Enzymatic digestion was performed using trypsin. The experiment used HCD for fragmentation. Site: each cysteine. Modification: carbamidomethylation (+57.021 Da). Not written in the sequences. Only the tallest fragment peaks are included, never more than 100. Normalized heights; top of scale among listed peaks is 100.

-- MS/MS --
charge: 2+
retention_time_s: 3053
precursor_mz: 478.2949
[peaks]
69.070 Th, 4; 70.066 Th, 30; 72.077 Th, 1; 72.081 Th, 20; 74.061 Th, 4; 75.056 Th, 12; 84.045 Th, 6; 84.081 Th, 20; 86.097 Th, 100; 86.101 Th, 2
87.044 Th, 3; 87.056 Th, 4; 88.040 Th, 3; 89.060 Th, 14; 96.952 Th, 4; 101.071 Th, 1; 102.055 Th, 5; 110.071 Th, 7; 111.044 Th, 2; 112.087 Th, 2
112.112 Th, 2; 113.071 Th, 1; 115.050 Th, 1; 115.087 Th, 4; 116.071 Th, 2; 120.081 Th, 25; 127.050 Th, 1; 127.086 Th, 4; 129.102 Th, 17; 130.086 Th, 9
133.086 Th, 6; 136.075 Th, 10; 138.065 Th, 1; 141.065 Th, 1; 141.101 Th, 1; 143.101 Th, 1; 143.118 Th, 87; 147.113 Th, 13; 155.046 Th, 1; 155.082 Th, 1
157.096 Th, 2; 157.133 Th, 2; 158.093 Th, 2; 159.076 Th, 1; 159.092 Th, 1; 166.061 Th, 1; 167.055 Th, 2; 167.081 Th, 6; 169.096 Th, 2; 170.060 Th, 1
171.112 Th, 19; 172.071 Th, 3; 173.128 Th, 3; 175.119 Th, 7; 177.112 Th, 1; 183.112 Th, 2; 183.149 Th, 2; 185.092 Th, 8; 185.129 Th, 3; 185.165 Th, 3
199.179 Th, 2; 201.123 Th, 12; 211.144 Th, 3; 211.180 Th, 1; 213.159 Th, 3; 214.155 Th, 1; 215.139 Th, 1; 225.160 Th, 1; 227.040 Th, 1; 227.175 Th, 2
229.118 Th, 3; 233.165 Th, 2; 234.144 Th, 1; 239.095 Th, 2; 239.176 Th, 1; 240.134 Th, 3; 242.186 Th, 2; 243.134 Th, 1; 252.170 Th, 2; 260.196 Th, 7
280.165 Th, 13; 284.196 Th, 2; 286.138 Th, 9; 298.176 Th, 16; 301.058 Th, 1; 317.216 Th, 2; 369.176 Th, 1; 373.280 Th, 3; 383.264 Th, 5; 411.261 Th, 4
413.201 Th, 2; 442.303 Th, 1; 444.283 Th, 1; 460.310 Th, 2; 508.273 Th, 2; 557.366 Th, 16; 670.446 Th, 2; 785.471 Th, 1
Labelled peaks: 70.07 is immonium P, 84.08 is immonium K-NH3, 86.10 is immonium L/I, 88.04 is immonium D, 129.10 is y1-H2O+, 130.09 is y1-NH3+, 143.12 is a2+, 147.11 is y1+, 157.10 is int. PS-CO, 167.08 is int. PS-H2O, 171.11 is b2+, 173.13 is int. SL-CO, 183.11 is int. SL-H2O, 183.15 is int. IP-CO, 185.09 is int. PS, 199.18 is int. LL-CO, 201.12 is int. SL, 211.14 is int. IP, 227.18 is int. LL, 229.12 is int. ID, 242.19 is y2-H2O+, 260.20 is y2+, 280.17 is int. IPS-H2O, 286.14 is b3+, 298.18 is int. IPS, 373.28 is y3+, 411.26 is int. IPSL, 413.20 is int. DIPS, 442.30 is y4-H2O+, 460.31 is y4+, 557.37 is y5+, 670.45 is y6+, 785.47 is y7+
Candidate peptides:
* GIDIPSLLK: confident, 98%
Calculated monoisotopic mass: 954.5750 Da
Matched intensity: 66%
Backbone bonds with an ion: 7 of 8
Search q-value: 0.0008
Neutral mass: 954.575 Da
Order not fixed by the main ion series: G1-I2